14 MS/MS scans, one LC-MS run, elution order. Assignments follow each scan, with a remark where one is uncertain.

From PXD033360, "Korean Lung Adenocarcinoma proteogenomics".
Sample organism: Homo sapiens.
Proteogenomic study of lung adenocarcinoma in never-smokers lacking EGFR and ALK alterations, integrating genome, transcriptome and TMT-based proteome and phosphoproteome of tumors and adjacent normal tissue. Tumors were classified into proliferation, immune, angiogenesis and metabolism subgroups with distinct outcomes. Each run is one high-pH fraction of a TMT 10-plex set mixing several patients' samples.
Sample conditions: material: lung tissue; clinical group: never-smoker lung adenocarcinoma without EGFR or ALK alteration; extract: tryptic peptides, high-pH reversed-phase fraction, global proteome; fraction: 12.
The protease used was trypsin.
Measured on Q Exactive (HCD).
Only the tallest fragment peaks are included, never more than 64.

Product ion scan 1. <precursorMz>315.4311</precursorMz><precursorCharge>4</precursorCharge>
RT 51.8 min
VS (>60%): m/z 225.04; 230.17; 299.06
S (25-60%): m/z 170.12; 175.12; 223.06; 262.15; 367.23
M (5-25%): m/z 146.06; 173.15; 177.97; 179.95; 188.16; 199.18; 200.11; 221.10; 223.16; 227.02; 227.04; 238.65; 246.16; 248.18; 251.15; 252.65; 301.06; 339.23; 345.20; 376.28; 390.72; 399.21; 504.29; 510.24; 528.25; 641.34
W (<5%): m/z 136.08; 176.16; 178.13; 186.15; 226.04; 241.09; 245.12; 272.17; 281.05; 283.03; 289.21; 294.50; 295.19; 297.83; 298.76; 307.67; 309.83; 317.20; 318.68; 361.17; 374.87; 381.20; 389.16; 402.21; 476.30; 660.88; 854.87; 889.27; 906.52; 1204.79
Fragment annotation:
m/z 175.12: y_1
m/z 262.15: y_2
m/z 399.21: y_3
m/z 200.11: y_3++
m/z 528.25: y_4
m/z 641.34: y_5
m/z 297.83: y_7+++
m/z 367.23: b_1
m/z 504.29: b_2
m/z 252.65: b_2++
m/z 245.12: y_2-NH3
m/z 381.20: y_3-H2O
m/z 510.24: y_4-H2O
m/z 339.23: a_1
m/z 476.30: a_2
m/z 230.17: tag ion
Top hit: (tmt)-HHLIEHSR via the M+1 peak
How sure: high
Molecular formula: C52[13C]4H89N18[15N]O14 | Protein match: Zinc finger E-box-binding homeobox 2 (ZEB2, O60315) | Residues: 1040-1047

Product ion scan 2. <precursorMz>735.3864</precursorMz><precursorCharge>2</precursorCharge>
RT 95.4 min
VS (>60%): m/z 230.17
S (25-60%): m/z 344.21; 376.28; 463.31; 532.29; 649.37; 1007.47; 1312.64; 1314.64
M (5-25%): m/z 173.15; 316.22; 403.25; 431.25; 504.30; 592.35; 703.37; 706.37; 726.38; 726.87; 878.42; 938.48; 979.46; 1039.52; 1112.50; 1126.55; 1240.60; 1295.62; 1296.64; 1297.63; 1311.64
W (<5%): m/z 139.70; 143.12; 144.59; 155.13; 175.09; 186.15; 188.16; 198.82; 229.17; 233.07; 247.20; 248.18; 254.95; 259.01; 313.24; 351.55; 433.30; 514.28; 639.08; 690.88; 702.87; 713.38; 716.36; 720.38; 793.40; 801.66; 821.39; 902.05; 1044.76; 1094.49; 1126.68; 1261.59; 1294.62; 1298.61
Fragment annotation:
m/z 376.28: y_1
m/z 463.31: y_2
m/z 592.35: y_3
m/z 649.37: y_4
m/z 938.48: y_6
m/z 1039.52: y_7
m/z 1126.55: y_8
m/z 344.21: b_1
m/z 431.25: b_2
m/z 532.29: b_3
m/z 821.39: b_5
m/z 878.42: b_6
m/z 1007.47: b_7
m/z 1094.49: b_8
m/z 514.28: b_3-H2O
m/z 716.36: b_4-H2O
m/z 316.22: a_1
m/z 403.25: a_2
m/z 504.30: a_3
m/z 793.40: a_5
m/z 979.46: a_7
m/z 726.38: precursor-H2O++
m/z 726.87: precursor-NH3++
m/z 230.17: tag ion
Top hit: (tmt)-NSTW(ox)SGESK(tmt)
How sure: medium

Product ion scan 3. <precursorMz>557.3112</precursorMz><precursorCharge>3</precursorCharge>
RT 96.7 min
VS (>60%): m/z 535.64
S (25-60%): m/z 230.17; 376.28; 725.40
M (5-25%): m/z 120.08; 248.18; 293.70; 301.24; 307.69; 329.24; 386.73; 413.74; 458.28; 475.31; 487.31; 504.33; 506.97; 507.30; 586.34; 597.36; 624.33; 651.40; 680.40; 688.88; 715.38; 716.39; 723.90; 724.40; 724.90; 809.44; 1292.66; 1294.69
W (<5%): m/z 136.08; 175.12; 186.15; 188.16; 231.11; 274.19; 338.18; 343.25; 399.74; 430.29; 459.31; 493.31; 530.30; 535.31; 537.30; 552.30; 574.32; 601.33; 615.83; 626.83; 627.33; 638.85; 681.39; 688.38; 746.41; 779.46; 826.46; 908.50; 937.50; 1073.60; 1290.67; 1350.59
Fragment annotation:
m/z 376.28: y_1
m/z 504.33: y_2
m/z 651.40: y_3
m/z 779.46: y_4
m/z 908.50: y_5
m/z 329.24: b_1
m/z 458.28: b_2
m/z 307.69: b_3++
m/z 487.31: y_2-NH3
m/z 597.36: b_3-NH3
m/z 826.46: b_5-CH4SO
m/z 301.24: a_1
m/z 430.29: a_2
m/z 535.64: precursor-CH4SO+++
m/z 120.08: imm(F)
m/z 230.17: tag ion
Top hit: (tmt)-VERM(ox)EQFQK(tmt) via the M+1 peak
How sure: high
Molecular formula: C67[13C]8H123N17[15N]2O21S | Protein match: Hsp90 co-chaperone Cdc37 (CDC37, Q16543) | Residues: 37-45

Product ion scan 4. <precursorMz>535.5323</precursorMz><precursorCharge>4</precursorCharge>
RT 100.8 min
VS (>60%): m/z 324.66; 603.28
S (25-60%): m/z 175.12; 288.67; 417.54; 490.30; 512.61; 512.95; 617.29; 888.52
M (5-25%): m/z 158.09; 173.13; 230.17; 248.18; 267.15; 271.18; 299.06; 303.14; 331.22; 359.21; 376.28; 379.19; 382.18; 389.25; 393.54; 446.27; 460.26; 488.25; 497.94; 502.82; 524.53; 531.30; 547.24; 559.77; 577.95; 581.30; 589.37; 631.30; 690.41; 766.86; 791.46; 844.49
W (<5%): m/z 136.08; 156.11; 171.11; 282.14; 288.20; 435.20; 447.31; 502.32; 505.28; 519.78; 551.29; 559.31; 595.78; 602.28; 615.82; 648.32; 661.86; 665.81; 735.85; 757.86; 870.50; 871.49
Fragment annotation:
m/z 175.12: y_1
m/z 288.20: y_2
m/z 389.25: y_3
m/z 490.30: y_4
m/z 589.37: y_5
m/z 690.41: y_6
m/z 791.46: y_7
m/z 888.52: y_8
m/z 661.86: y_11++
m/z 512.61: y_13+++
m/z 359.21: b_1
m/z 488.25: b_2
m/z 603.28: b_3
m/z 379.19: b_7+++
m/z 417.54: b_8+++
m/z 158.09: y_1-NH3
m/z 271.18: y_2-NH3
m/z 870.50: y_8-H2O
m/z 871.49: y_8-NH3
m/z 559.77: b_7-NH3++
m/z 617.29: b_8-NH3++
m/z 665.81: b_9-NH3++
m/z 766.86: b_11-NH3++
m/z 331.22: a_1
m/z 460.26: a_2
m/z 435.20: int(YRD)
m/z 136.08: imm(Y)
m/z 230.17: tag ion
m/z 512.95: y_13+++ 13C
Top hit: (tmt)-EEDGRYRDPTTVTTLR via the M+1 peak
How sure: high
Molecular formula: C87[13C]4H149N26[15N]O32 | Protein match: Serine/threonine-protein phosphatase 2A 55 kDa regulatory subunit B alpha isoform (PPP2R2A, P63151) | Residues: 138-153

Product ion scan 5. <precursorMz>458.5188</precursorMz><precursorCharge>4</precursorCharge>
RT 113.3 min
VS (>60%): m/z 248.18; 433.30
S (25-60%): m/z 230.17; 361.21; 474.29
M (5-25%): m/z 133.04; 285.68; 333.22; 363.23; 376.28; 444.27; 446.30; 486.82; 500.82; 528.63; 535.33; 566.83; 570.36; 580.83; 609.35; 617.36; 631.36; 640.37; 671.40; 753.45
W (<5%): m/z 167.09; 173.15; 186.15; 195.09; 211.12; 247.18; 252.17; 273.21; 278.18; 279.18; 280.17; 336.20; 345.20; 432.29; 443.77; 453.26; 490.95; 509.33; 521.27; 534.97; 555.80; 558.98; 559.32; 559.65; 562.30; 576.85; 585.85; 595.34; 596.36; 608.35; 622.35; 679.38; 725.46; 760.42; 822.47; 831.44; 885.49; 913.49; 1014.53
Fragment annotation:
m/z 376.28: y_1
m/z 433.30: y_2
m/z 679.38: y_11++
m/z 570.36: b_3
m/z 285.68: b_3++
m/z 671.40: b_4
m/z 336.20: b_4++
m/z 230.17: tag ion
Top hit: (tmt)-RSPTESVNTPVGK(tmt) via the M+1 peak
How sure: very low

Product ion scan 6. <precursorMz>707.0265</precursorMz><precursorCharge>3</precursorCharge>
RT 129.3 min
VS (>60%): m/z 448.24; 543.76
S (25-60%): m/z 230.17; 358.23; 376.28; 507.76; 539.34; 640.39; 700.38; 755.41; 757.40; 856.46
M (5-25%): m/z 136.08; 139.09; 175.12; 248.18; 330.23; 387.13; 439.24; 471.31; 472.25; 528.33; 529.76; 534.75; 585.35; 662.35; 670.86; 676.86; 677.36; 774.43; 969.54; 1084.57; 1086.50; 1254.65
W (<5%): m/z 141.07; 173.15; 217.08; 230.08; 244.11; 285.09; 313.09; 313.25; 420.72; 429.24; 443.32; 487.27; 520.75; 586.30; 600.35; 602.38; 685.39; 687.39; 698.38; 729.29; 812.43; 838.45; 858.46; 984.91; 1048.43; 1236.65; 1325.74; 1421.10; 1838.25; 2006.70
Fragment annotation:
m/z 376.28: y_1
m/z 539.34: y_2
m/z 640.39: y_3
m/z 755.41: y_4
m/z 856.46: y_5
m/z 969.54: y_6
m/z 1084.57: y_7
m/z 358.23: b_1
m/z 471.31: b_2
m/z 528.33: b_3
m/z 585.35: b_4
m/z 700.38: b_5
m/z 757.40: b_6
m/z 838.45: y_5-H2O
m/z 1086.50: b_9-CH4SO
m/z 330.23: a_1
m/z 443.32: a_2
m/z 217.08: int(TD)
m/z 230.08: int(GGD)
m/z 136.08: imm(Y)
m/z 230.17: tag ion
Top hit: (tmt)-QIGGDGM(ox)MDITDTYK(tmt)
How sure: low
Other contenders: (tmt)-QIGGDGMM(ox)DITDTYK(tmt), low
Too few site-determining ions to place the modification firmly.
Protein match: Coagulation factor XIII A chain (F13A1, P00488) | Residues: 469-483

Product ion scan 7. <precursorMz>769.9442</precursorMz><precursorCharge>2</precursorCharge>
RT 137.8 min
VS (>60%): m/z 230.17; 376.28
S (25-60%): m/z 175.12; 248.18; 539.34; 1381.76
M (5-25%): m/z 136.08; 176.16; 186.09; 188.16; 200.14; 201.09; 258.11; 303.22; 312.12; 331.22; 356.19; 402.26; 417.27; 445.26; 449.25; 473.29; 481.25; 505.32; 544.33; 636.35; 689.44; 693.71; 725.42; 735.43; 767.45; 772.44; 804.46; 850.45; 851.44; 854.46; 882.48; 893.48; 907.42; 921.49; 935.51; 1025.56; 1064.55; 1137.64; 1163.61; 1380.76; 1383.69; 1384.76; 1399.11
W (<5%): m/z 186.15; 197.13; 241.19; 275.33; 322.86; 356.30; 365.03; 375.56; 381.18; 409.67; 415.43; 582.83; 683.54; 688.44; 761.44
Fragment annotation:
m/z 376.28: y_1
m/z 505.32: y_2
m/z 689.44: y_4
m/z 804.46: y_5
m/z 1137.64: y_8
m/z 331.22: b_1
m/z 402.26: b_2
m/z 473.29: b_3
m/z 636.35: b_4
m/z 735.43: b_5
m/z 850.45: b_6
m/z 921.49: b_7
m/z 1163.61: b_9
m/z 303.22: a_1
m/z 761.44: precursor-NH3++
m/z 136.08: imm(Y)
m/z 230.17: tag ion
Top hit: (tmt)-TAAYVN(deam)AIEK(tmt)
How sure: high
Molecular formula: C64[13C]8H117N13[15N]2O21

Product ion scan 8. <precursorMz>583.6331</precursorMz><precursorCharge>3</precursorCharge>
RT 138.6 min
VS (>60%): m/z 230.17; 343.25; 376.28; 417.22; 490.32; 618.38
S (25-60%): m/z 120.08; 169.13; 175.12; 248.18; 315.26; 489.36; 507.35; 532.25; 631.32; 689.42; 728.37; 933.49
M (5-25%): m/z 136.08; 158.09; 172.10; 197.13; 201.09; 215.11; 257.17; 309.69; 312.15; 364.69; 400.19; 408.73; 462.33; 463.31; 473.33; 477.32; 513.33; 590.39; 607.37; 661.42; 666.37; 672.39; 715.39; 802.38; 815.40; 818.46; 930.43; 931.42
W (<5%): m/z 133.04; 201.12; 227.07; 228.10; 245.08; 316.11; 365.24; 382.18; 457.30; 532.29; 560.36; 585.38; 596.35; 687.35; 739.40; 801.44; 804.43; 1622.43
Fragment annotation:
m/z 175.12: y_1
m/z 417.22: y_4
m/z 532.25: y_5
m/z 631.32: y_6
m/z 728.37: y_7
m/z 364.69: y_7++
m/z 815.40: y_8
m/z 930.43: y_9
m/z 343.25: b_1
m/z 490.32: b_2
m/z 618.38: b_3
m/z 689.42: b_4
m/z 818.46: b_5
m/z 933.49: b_6
m/z 158.09: y_1-NH3
m/z 215.11: y_2-NH3
m/z 400.19: y_4-NH3
m/z 672.39: b_4-NH3
m/z 801.44: b_5-NH3
m/z 315.26: a_1
m/z 462.33: a_2
m/z 590.39: a_3
m/z 661.42: a_4
m/z 169.13: int(PV-CO)
m/z 197.13: int(PV)
m/z 201.09: int(AE)
m/z 227.07: int(ED-H2O)
m/z 245.08: int(ED)
m/z 312.15: int(PVD)
m/z 316.11: int(AED)
m/z 120.08: imm(F)
m/z 230.17: tag ion
m/z 931.42: y_9 13C
Top hit: (tmt)-LFQAEDSPVDGQGR via the M+1 peak
How sure: high
Molecular formula: C72[13C]4H119N20[15N]O26 | Protein match: Importin-13 (IPO13, O94829) | Residues: 149-162

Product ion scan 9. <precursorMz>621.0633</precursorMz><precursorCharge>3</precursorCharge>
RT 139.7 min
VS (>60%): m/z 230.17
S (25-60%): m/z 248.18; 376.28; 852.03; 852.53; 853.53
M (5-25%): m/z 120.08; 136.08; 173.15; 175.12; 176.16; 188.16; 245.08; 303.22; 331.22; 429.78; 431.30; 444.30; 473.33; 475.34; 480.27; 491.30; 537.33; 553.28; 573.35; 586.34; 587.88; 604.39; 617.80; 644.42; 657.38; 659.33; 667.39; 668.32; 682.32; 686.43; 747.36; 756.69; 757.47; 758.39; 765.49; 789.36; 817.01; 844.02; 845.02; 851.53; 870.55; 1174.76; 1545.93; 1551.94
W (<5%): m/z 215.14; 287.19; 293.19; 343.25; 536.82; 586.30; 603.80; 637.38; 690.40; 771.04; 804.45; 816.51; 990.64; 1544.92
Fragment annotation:
m/z 376.28: y_1
m/z 431.30: y_3++
m/z 990.64: y_4
m/z 1174.76: y_6
m/z 587.88: y_6++
m/z 644.42: y_7++
m/z 765.49: y_9++
m/z 331.22: b_1
m/z 444.30: b_2
m/z 573.35: b_3
m/z 686.43: b_4
m/z 757.47: b_5
m/z 870.55: b_6
m/z 303.22: a_1
m/z 230.17: tag ion
Top hit: (tmt)-TLEIALEQK(tmt)K(tmt) via the M+1 peak
How sure: high
Molecular formula: C76[13C]12H153N16[15N]3O23 | Protein match: ELKS/Rab6-interacting/CAST family member 1 (ERC1, Q8IUD2) | Residues: 698-707

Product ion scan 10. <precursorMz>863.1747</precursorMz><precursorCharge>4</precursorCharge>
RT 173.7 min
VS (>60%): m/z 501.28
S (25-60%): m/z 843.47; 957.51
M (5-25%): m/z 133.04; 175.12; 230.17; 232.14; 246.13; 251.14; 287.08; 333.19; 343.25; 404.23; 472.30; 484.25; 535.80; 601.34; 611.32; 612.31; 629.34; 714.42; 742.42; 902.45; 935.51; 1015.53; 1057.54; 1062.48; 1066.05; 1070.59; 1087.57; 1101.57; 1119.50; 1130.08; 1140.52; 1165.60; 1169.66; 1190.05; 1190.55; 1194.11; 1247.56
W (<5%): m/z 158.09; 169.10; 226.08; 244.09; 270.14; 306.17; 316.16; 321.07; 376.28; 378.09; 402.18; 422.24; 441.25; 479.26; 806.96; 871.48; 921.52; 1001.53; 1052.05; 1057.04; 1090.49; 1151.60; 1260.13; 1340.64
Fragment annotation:
m/z 175.12: y_1
m/z 232.14: y_2
m/z 333.19: y_3
m/z 404.23: y_4
m/z 501.28: y_5
m/z 251.14: y_5++
m/z 629.34: y_6
m/z 742.42: y_7
m/z 902.45: y_8
m/z 1062.48: y_9
m/z 1119.50: y_10
m/z 1190.55: y_11
m/z 1247.56: y_12
m/z 1140.52: y_21++
m/z 1190.05: y_22++
m/z 343.25: b_1
m/z 472.30: b_2
m/z 601.34: b_3
m/z 714.42: b_4
m/z 843.47: b_5
m/z 957.51: b_6
m/z 1070.59: b_7
m/z 1169.66: b_8
m/z 806.96: b_12++
m/z 871.48: b_13++
m/z 935.51: b_14++
m/z 1015.53: b_15++
m/z 1066.05: b_16++
m/z 1101.57: b_17++
m/z 1130.08: b_18++
m/z 1165.60: b_19++
m/z 1194.11: b_20++
m/z 158.09: y_1-NH3
m/z 316.16: y_3-NH3
m/z 484.25: y_5-NH3
m/z 611.32: y_6-H2O
m/z 612.31: y_6-NH3
m/z 306.17: y_6-H2O++
m/z 1057.04: b_16-H2O++
m/z 1057.54: b_16-NH3++
m/z 169.10: int(PA)
m/z 226.08: int(EN-H2O)
m/z 244.09: int(EN)
m/z 270.14: int(PAT)
m/z 321.07: int(C(cam)C(cam))
m/z 378.09: int(GC(cam)C(cam))
m/z 402.18: int(C(cam)LQ)
m/z 133.04: imm(C(cam))
m/z 230.17: tag ion
Top hit: (tmt)-LEELENLVSSLREQC(cam)TAGAGC(cam)C(cam)LQPATGR via the M+1 peak
How sure: high
Molecular formula: C138[13C]4H239N42[15N]O50S3 | Protein match: Tenascin (TNC, P24821) | Residues: 126-154

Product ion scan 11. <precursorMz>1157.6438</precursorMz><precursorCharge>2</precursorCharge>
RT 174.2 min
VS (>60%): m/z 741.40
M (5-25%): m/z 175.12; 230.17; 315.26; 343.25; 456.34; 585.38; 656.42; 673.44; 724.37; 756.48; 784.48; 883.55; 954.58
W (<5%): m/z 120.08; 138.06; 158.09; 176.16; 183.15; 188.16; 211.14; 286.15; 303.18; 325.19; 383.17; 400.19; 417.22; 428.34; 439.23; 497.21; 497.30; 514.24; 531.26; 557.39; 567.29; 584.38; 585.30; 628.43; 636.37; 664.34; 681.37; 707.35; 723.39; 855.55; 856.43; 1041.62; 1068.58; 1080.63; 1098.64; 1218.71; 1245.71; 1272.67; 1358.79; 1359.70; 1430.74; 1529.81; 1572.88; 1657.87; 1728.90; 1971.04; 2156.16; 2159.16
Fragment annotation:
m/z 175.12: y_1
m/z 303.18: y_2
m/z 417.22: y_3
m/z 531.26: y_4
m/z 741.40: y_6
m/z 856.43: y_7
m/z 1068.58: y_9
m/z 1272.67: y_11
m/z 1359.70: y_12
m/z 1430.74: y_13
m/z 1529.81: y_14
m/z 1657.87: y_15
m/z 1728.90: y_16
m/z 1971.04: y_18
m/z 343.25: b_1
m/z 456.34: b_2
m/z 585.38: b_3
m/z 656.42: b_4
m/z 784.48: b_5
m/z 883.55: b_6
m/z 954.58: b_7
m/z 1041.62: b_8
m/z 1098.64: b_9
m/z 1245.71: b_10
m/z 1358.79: b_11
m/z 1572.88: b_13
m/z 158.09: y_1-NH3
m/z 286.15: y_2-NH3
m/z 400.19: y_3-NH3
m/z 514.24: y_4-NH3
m/z 724.37: y_6-NH3
m/z 1080.63: b_9-H2O
m/z 315.26: a_1
m/z 428.34: a_2
m/z 557.39: a_3
m/z 628.43: a_4
m/z 756.48: a_5
m/z 855.55: a_6
m/z 183.15: int(PL-CO)
m/z 211.14: int(PL)
m/z 325.19: int(PLN)
m/z 439.23: int(PLNN)
m/z 567.29: int(PLNNQ)
m/z 120.08: imm(F)
m/z 230.17: tag ion
Top hit: (tmt)-LLEAQVASGFLVDPLNNQR via the M+1 peak
How sure: high
Molecular formula: C100[13C]4H170N27[15N]O31 | Protein match: Epiplakin (EPPK1, P58107) | Residues: 1279-1297

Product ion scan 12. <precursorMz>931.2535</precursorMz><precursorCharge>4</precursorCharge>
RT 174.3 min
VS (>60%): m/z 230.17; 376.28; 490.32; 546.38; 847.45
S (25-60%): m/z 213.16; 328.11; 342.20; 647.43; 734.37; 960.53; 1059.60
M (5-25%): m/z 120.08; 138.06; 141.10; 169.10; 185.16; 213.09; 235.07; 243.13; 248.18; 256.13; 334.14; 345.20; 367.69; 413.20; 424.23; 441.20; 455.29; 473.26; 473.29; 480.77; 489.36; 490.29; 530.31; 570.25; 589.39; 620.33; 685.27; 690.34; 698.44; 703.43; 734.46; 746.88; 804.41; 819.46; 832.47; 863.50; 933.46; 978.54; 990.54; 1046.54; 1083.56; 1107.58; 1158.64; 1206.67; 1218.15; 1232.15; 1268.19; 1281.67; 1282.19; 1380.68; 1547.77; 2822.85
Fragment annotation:
m/z 376.28: y_1
m/z 490.32: y_2
m/z 589.39: y_3
m/z 703.43: y_4
m/z 832.47: y_5
m/z 990.54: y_7
m/z 1158.64: y_9
m/z 345.20: b_1
m/z 473.26: b_2
m/z 620.33: b_3
m/z 734.37: b_4
m/z 847.45: b_5
m/z 960.53: b_6
m/z 1059.60: b_7
m/z 1206.67: b_8
m/z 1083.56: b_16++
m/z 1232.15: b_19++
m/z 1281.67: b_20++
m/z 473.29: y_2-NH3
m/z 819.46: a_5
m/z 141.10: int(PA-CO)
m/z 169.10: int(PA)
m/z 185.16: int(IV-CO)
m/z 213.16: int(IV)
m/z 256.13: int(PAS)
m/z 120.08: imm(F)
m/z 230.17: tag ion
m/z 1282.19: b_20++ 13C
Top hit: (tmt)-DQFNLIVFSTEATQWRPSLVPASAENVNK(tmt) via the M+2 peak
How sure: high
Molecular formula: C162[13C]8H265N41[15N]2O50 | Protein match: Inter-alpha-trypsin inhibitor heavy chain H4 (ITIH4, Q14624) | Residues: 308-336

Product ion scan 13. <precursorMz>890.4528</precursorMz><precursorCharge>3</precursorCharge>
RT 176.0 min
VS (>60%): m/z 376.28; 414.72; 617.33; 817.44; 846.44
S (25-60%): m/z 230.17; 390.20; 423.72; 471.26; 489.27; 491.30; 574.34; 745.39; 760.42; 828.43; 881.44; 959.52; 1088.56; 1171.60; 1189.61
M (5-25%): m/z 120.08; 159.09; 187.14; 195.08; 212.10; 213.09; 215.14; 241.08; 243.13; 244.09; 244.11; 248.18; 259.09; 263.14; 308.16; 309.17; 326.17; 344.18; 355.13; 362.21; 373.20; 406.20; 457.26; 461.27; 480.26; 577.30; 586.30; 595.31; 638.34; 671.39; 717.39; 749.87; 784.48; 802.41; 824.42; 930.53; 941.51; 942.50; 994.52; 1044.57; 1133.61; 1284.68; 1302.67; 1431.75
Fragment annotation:
m/z 376.28: y_1
m/z 491.30: y_2
m/z 638.34: y_3
m/z 824.42: y_4
m/z 881.44: y_5
m/z 994.52: y_6
m/z 390.20: b_1
m/z 489.27: b_2
m/z 617.33: b_3
m/z 745.39: b_4
m/z 846.44: b_5
m/z 959.52: b_6
m/z 1088.56: b_7
m/z 1189.61: b_8
m/z 1431.75: b_10
m/z 574.34: y_3-CH4SO
m/z 760.42: y_4-CH4SO
m/z 817.44: y_5-CH4SO
m/z 930.53: y_6-CH4SO
m/z 1044.57: y_7-CH4SO
m/z 471.26: b_2-H2O
m/z 828.43: b_5-H2O
m/z 941.51: b_6-H2O
m/z 1171.60: b_8-H2O
m/z 1284.68: b_9-H2O
m/z 362.21: a_1
m/z 461.27: a_2
m/z 717.39: a_4
m/z 187.14: int(TI-CO)
m/z 215.14: int(TI)
m/z 241.08: int(EE-H2O)
m/z 243.13: int(IE)
m/z 244.09: int(EN)
m/z 244.11: int(GW)
m/z 259.09: int(EE)
m/z 326.17: int(TIE-H2O)
m/z 344.18: int(TIE)
m/z 159.09: imm(W)
m/z 230.17: tag ion
Top hit: (tmt)-C(cam)VQQTIETIEENIGWM(ox)DK(tmt) via the M+1 peak
How sure: high
Molecular formula: C109[13C]8H188N26[15N]2O38S2 | Protein match: Endoplasmic reticulum aminopeptidase 1 (ERAP1, Q9NZ08) | Residues: 907-924

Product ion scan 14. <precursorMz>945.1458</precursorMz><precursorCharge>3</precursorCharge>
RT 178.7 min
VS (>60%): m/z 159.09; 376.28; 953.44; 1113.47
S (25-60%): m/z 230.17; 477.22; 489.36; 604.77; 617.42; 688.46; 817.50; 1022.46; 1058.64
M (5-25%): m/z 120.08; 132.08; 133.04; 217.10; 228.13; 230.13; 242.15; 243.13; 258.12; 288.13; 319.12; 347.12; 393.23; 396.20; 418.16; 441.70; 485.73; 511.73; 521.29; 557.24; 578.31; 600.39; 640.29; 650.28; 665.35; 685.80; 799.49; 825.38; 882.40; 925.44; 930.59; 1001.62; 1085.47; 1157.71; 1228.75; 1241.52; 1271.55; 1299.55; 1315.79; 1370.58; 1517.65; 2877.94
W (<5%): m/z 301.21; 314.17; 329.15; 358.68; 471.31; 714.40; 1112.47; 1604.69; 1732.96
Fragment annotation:
m/z 376.28: y_1
m/z 489.36: y_2
m/z 617.42: y_3
m/z 688.46: y_4
m/z 817.50: y_5
m/z 930.59: y_6
m/z 1001.62: y_7
m/z 1058.64: y_8
m/z 1157.71: y_9
m/z 1228.75: y_10
m/z 1315.79: y_11
m/z 393.23: b_1
m/z 521.29: b_2
m/z 578.31: b_3
m/z 665.35: b_4
m/z 825.38: b_5
m/z 882.40: b_6
m/z 953.44: b_7
m/z 1113.47: b_8
m/z 1299.55: b_9
m/z 1370.58: b_10
m/z 1517.65: b_11
m/z 1604.69: b_12
m/z 600.39: y_3-NH3
m/z 799.49: y_5-H2O
m/z 925.44: a_7
m/z 1085.47: a_8
m/z 1271.55: a_9
m/z 228.13: int(AVG)
m/z 230.13: int(WA-CO)
m/z 242.15: int(QL)
m/z 243.13: int(LE)
m/z 258.12: int(WA)
m/z 314.17: int(ALE)
m/z 319.12: int(C(cam)W-CO)
m/z 329.15: int(EAQ)
m/z 347.12: int(C(cam)W)
m/z 418.16: int(AC(cam)W)
m/z 120.08: imm(F)
m/z 133.04: imm(C(cam))
m/z 159.09: imm(W)
m/z 230.17: tag ion
Top hit: (tmt)-YQGSC(cam)GAC(cam)WAFSAVGALEAQLK(tmt) via the M+1 peak
How sure: high
Molecular formula: C120[13C]8H196N30[15N]2O36S2 | Protein match: Cathepsin S (CTSS, P25774) | Residues: 132-153